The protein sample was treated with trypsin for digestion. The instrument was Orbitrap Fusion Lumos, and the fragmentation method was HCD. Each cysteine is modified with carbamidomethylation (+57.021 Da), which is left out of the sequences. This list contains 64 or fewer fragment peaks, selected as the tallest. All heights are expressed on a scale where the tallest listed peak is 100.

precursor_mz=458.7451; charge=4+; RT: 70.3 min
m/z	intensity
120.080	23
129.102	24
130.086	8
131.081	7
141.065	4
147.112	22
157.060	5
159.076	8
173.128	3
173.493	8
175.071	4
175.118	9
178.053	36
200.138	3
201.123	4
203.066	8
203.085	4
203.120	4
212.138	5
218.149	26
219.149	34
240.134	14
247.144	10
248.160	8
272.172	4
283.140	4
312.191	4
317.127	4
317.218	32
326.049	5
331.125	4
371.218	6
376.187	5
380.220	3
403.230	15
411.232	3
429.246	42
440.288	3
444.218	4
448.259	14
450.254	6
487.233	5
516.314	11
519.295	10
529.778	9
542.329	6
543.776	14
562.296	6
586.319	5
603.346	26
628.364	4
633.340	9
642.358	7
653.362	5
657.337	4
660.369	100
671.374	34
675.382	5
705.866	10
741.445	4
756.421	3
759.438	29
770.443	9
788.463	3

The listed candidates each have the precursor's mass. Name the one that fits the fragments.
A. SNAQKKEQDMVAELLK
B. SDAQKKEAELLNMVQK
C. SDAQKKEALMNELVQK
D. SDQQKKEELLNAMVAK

Best fit: D
b and y ions with a match: 3 for A, 2 for B, 2 for C and 11 for D.

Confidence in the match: confident
Matched peaks: 129.102 (y1-18) | 130.086 (y1-17) | 147.112 (y1) | 175.071 (a2) | 200.138 (y2-18) | 201.123 (y2-17) | 203.066 (b2) | 218.149 (y2) | 317.127 (NAM internal) | 317.218 (y3) | 331.125 (b3) | 448.259 (y4) | 487.233 (b8^2) | 519.295 (y5) | 543.776 (b9^2) | 633.340 (y6) | 657.337 (b11^2)